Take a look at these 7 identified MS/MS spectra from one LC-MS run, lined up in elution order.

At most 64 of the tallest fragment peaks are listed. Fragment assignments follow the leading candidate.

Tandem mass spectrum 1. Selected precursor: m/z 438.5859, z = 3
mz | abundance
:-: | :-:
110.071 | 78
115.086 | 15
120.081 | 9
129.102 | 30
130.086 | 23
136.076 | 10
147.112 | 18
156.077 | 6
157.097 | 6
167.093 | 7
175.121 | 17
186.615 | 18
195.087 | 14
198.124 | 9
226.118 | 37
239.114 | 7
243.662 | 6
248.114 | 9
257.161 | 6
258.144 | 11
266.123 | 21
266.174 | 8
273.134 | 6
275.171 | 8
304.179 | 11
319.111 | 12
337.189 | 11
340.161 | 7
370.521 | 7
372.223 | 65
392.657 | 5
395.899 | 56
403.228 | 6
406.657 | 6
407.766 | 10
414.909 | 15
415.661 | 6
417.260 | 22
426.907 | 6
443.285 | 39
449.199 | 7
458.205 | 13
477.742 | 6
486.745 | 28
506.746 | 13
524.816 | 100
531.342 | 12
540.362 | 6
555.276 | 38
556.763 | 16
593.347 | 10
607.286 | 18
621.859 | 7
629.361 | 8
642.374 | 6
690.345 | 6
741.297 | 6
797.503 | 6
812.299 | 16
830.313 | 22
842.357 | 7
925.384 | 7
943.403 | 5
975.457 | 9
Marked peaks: {"y1 +R": 175.12, "y7(2+)": 407.77, "y8(2+) +A": 443.29, "y9(2+) +Y": 524.82, "y10(2+) +H": 593.35, "y10(3+)": 395.90, "y11(2+) +G": 621.86, "y11(3+)": 414.91, "b3 +AGH": 266.12, "y4-NH3": 540.36, "y7-NH3": 797.50, "b3-H2O": 248.11, "ASV internal": 258.14, "H immonium": 110.07, "Y immonium": 136.08}
Top candidate: AGHYAASVIIRR (99%)
Bonds covered: 6 of 11
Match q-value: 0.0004
Source protein: Adenosine kinase (Adk, P55264)
Residues: 338-349
Species: Mus musculus
Measured neutral mass: 1312.736 Da
Residues whose order the peaks leave open: A6-R11

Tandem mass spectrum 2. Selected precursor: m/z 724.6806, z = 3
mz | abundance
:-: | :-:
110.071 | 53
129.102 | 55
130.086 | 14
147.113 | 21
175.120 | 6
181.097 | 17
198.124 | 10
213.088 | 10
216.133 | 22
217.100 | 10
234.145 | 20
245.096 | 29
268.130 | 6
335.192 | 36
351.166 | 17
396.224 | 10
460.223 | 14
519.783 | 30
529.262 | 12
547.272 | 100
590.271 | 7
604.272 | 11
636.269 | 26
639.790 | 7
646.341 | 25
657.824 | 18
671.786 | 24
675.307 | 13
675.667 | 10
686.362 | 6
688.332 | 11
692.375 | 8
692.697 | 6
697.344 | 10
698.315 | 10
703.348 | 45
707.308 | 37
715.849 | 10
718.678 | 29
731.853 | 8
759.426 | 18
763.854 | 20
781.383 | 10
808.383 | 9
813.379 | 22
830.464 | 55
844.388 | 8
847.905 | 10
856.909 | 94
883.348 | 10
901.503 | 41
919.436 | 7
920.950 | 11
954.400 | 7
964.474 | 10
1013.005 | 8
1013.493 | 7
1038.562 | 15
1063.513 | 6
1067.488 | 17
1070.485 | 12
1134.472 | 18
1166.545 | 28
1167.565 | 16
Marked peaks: {"y1 +K": 147.11, "y2 +S": 234.15, "y3 +T": 335.19, "y5 +PD": 547.27, "y6 +V": 646.34, "y7 +L": 759.43, "y8 +A": 830.46, "y9 +A": 901.50, "y10 +H": 1038.56, "y10(2+)": 519.78, "y15(2+)": 808.38, "y16(2+) +P": 856.91, "y17(2+) +K": 920.95, "y18(2+) +S": 964.47, "y19(2+) +P": 1013.01, "y19(3+)": 675.67, "b2 +M[Oxidation]P": 245.10, "b4 +SK": 460.22, "b10": 1134.47, "b11(2+) +H": 636.27, "b12(2+) +A": 671.79, "b13(2+) +A": 707.31, "b14(2+) +L": 763.85, "b15(2+) +V": 813.38, "y1-H2O": 129.10, "y1-NH3": 130.09, "y2-H2O": 216.13, "y5-H2O": 529.26, "y16-H2O(2+)": 847.91, "b2-CH4SO": 181.10, "b3-CH4SO": 268.13, "b4-CH4SO": 396.22, "b10-CH4SO": 1070.49, "a2": 217.10, "p-CH4SO(3+)": 703.35, "p-H2O(3+)": 718.68, "PD internal": 213.09, "H immonium": 110.07}
Top candidate: M[Oxidation]PSKPGEDFEHAALVPDTSK (99%)
Bonds covered: 14 of 19
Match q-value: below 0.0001
Source protein: Microtubule-associated protein 2 (Map2, P20357)
Residues: 184-203
Species: Mus musculus
Measured neutral mass: 2171.020 Da
Residues whose order the peaks leave open: G6-E10, P16-D17

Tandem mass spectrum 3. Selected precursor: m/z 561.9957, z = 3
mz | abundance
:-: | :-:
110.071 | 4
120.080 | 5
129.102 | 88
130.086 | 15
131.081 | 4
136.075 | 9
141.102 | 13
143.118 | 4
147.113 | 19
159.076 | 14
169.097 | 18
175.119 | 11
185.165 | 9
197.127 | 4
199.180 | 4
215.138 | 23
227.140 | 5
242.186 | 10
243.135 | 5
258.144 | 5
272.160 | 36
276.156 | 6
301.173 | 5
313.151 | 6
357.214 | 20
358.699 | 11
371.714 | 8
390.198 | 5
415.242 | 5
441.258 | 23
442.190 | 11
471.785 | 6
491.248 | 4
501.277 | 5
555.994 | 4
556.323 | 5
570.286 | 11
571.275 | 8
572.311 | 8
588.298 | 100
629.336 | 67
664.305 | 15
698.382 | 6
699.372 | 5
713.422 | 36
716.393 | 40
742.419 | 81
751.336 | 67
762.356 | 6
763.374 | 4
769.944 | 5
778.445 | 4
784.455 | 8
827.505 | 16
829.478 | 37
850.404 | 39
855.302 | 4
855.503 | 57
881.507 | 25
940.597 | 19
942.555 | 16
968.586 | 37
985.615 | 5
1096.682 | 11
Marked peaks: {"y1 +K": 147.11, "y2 +E": 276.16, "y3 +N": 390.20, "y4 +T": 491.25, "y5 +P": 588.30, "y6 +K": 716.39, "y6(2+)": 358.70, "y7 +L": 829.48, "y7(2+)": 415.24, "y8 +L": 942.56, "y8(2+)": 471.79, "b5": 501.28, "b6 +A": 572.31, "b7 +G": 629.34, "b8 +L": 742.42, "b8(2+)": 371.71, "b9 +L": 855.50, "b10 +L": 968.59, "b11 +K": 1096.68, "y1-H2O": 129.10, "y1-NH3": 130.09, "y2-H2O": 258.14, "y5-H2O": 570.29, "y5-NH3": 571.28, "y6-H2O": 698.38, "y6-NH3": 699.37, "a9": 827.51, "a10": 940.60, "p-H2O(3+)": 555.99, "p-NH3(3+)": 556.32, "LK internal": 242.19, "PTN internal": 313.15, "PTNE internal": 442.19}
Top candidate: GRSSIAGLLLKPTNEK (99%)
Bonds covered: 11 of 15
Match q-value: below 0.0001
Source protein: Plectin (Plec, Q9QXS1)
Residues: 2838-2853
Species: Mus musculus
Measured neutral mass: 1682.965 Da
Residues whose order the peaks leave open: G1-I5
Further peaks fit a co-eluting peptide: TGLVSSTWDR, 2+, precursor 561.28. Ions: b2 159.08, y1 175.12, b3 272.16, y5 664.31, y6 751.34, y7 850.40

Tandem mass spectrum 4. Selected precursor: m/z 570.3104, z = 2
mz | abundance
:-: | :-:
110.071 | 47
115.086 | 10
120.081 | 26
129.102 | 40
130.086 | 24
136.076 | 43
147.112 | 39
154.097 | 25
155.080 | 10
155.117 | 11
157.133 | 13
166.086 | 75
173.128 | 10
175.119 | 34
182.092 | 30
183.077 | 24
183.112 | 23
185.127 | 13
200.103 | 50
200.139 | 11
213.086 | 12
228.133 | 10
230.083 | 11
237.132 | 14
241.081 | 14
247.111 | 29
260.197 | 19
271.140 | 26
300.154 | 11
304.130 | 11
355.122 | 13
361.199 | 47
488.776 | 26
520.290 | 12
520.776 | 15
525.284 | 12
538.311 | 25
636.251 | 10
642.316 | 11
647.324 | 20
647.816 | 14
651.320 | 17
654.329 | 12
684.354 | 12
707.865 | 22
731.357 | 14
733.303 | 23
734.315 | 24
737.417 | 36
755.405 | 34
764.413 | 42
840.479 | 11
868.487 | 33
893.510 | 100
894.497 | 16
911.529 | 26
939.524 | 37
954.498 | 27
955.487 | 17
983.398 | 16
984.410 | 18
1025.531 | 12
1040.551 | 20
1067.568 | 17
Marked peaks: {"y1 +K": 147.11, "y2 +L": 260.20, "y6": 737.42, "y8 +GV": 893.51, "y9 +M[Oxidation]": 1040.55, "y9(2+)": 520.78, "b2 +VM[Oxidation]": 247.11, "b3 +G": 304.13, "y1-H2O": 129.10, "y1-NH3": 130.09, "y9-CH4SO(2+)": 488.78, "b2-CH4SO": 183.11, "p-CH4SO(2+)": 538.31, "GVN internal": 271.14, "Y immonium": 136.08}
Top candidate: VM[Oxidation]GVNSYILK (99%)
Bonds covered: 6 of 9
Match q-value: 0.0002
Source protein: Ubiquinol-cytochrome c reductase complex assembly factor 1 (Uqcc1, Q9CWU6)
Residues: 185-194
Species: Mus musculus
Measured neutral mass: 1138.606 Da
Residues whose order the peaks leave open: N5-I8

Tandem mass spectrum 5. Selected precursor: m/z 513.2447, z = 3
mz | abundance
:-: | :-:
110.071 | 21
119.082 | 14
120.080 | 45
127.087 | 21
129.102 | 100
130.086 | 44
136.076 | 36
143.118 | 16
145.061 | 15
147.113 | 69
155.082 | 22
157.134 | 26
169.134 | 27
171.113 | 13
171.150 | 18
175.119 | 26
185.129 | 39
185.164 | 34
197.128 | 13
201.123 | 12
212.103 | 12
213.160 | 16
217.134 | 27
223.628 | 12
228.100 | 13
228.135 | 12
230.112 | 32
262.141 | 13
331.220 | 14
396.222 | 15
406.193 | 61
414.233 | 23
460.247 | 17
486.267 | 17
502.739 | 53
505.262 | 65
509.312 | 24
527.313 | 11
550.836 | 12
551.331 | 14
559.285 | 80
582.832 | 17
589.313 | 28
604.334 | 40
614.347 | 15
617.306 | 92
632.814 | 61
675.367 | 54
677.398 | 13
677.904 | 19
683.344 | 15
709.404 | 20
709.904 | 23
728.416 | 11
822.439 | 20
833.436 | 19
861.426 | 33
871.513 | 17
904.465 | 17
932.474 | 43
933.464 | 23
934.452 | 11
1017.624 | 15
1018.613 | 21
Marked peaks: {"y1 +R": 175.12, "y2 +R": 331.22, "y3(2+) +D": 223.63, "y8(2+)": 502.74, "y9(2+) +L": 559.29, "y10(2+) +F": 632.81, "y11(2+) +T": 683.34, "a2": 145.06, "F immonium": 120.08}
Top candidate: DGTFLNLESDDRR (99%)
Bonds covered: 7 of 12
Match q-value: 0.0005
Source protein: Neogenin (Neo1, P97798)
Residues: 100-112
Species: Mus musculus
Measured neutral mass: 1536.712 Da
Residues whose order the peaks leave open: D1-G2, N6-D10

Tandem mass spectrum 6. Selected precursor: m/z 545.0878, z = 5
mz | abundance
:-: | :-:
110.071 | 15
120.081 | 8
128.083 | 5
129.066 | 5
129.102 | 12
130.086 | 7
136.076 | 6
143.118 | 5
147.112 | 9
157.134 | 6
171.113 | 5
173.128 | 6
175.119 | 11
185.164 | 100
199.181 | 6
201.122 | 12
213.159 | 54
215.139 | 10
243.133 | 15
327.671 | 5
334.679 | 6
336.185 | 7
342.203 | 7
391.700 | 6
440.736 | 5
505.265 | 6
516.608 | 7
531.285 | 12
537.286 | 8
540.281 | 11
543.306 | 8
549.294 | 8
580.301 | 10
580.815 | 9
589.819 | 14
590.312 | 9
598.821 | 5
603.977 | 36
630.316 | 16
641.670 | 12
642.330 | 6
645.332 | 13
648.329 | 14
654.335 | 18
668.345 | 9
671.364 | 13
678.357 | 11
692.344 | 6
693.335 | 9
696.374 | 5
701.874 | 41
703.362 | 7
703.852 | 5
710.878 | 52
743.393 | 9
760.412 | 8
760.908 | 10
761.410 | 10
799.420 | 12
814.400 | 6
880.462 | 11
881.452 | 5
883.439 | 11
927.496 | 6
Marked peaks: {"y1 +R": 175.12, "y4 +EVQ": 531.29, "y5 +H": 668.35, "y5(2+)": 334.68, "y8 +GSA": 883.44, "y14(3+)": 537.29, "y15(3+) +E": 580.30, "y16(3+) +A": 603.98, "y17(3+) +L": 641.67, "b4": 543.31, "b5 +Q": 671.36, "b5(2+)": 336.19, "b6 +Q": 799.42, "b5-NH3": 654.34, "b5-NH3(2+)": 327.67, "b6-NH3(2+)": 391.70, "H immonium": 110.07}
Top candidate: WRSLQQLAEERSQLLGSAHEVQR (90%)
Bonds covered: 10 of 22
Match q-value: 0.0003
Measured neutral mass: 2720.403 Da
Residues whose order the peaks leave open: W1-L4, E10-L15, G16-A18, E20-Q22

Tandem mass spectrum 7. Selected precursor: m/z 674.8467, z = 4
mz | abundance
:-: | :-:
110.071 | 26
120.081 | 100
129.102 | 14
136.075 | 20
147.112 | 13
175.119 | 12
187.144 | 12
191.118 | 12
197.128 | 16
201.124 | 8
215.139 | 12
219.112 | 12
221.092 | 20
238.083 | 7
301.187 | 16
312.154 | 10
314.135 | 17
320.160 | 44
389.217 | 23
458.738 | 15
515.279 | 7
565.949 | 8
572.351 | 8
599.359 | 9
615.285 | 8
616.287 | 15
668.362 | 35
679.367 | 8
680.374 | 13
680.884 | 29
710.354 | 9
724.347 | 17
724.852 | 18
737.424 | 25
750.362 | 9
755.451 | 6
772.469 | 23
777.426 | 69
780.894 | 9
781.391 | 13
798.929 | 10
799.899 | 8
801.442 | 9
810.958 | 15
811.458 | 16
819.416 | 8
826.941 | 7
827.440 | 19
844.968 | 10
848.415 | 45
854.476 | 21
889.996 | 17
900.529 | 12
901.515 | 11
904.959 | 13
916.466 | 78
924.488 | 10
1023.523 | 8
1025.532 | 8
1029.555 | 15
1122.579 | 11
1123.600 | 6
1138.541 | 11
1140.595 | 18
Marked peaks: {"y1 +R": 175.12, "y6": 680.37, "y7 +P": 777.43, "y7(2+)": 389.22, "y8 +F": 924.49, "y9 +T": 1025.53, "b11": 1140.60, "y15-H2O(2+)": 819.42, "b3-H2O": 312.15, "b10-H2O": 1023.52, "b11-H2O": 1122.58, "PTD internal": 314.14, "FAT internal": 320.16, "F immonium": 120.08}
Top candidate: ETVTQRPGATVPTDFATFPSSAFLR (90%)
Bonds covered: 6 of 24
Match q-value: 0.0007
Source protein: Dynactin subunit 1 (Dctn1, O08788)
Residues: 1212-1236
Species: Mus musculus
Measured neutral mass: 2695.358 Da
Residues whose order the peaks leave open: E1-V11, P12-A16, S20-L24

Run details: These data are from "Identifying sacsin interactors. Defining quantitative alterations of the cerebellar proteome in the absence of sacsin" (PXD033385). Species listed for the study: Homo sapiens and Mus musculus. Digestion: trypsin. The fragmentation method was HCD.